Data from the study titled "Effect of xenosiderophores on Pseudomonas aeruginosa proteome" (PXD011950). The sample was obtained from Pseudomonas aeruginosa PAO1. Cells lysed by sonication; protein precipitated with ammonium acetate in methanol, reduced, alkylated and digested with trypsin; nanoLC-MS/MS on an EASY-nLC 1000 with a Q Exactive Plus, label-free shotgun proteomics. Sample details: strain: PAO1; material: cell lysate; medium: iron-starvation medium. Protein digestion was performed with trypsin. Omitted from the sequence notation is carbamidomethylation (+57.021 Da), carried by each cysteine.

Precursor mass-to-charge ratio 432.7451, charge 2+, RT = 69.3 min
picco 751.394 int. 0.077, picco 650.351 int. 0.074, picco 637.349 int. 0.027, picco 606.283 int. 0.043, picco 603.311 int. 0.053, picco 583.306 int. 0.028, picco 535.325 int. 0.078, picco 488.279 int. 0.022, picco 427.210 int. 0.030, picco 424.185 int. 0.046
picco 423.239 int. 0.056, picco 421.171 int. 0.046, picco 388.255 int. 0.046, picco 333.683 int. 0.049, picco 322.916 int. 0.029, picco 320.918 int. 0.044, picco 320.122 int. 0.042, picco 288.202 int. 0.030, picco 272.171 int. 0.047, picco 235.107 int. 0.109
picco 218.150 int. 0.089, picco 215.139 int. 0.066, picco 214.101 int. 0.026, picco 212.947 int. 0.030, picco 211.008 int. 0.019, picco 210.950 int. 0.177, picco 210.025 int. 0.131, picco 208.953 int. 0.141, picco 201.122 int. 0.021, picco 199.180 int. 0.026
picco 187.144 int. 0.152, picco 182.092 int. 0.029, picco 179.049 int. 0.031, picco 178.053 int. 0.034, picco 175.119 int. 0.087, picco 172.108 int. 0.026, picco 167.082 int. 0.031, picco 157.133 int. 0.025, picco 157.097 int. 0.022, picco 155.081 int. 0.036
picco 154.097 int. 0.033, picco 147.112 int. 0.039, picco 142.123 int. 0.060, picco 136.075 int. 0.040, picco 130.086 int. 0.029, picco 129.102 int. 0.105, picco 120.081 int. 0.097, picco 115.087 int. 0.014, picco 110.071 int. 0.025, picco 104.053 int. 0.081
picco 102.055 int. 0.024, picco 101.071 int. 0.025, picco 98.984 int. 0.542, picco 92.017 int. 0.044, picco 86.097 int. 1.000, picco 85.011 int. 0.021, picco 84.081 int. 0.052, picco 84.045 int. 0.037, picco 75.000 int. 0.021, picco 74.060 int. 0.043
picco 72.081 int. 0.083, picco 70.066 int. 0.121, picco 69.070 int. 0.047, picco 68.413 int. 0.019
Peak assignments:
147.11 y1
218.15 y2
388.26 y4
535.33 y5
650.35 y6
751.39 y7
215.14 b2
129.10 y1-H2O
130.09 y1-NH3
201.12 y2-NH3
187.14 a2
320.12 int DFG
421.17 int TDFG
74.06 immonium T
84.08 immonium K-NH3
86.10 immonium L/I
120.08 immonium F
Call: ITDFGIAK, 0.99
PTMs: none
Calculated mass: 863.4753 Da
Mass error: +0.4 ppm
Explained intensity: 43%
Backbone bonds with an ion: 6 of 7
Source protein: non-specific serine/threonine protein kinase (PA4673.16, C6JW54)
Taxon: Pseudomonas aeruginosa
Observed mass: 863.476 Da
Order taken from the database: G5-I6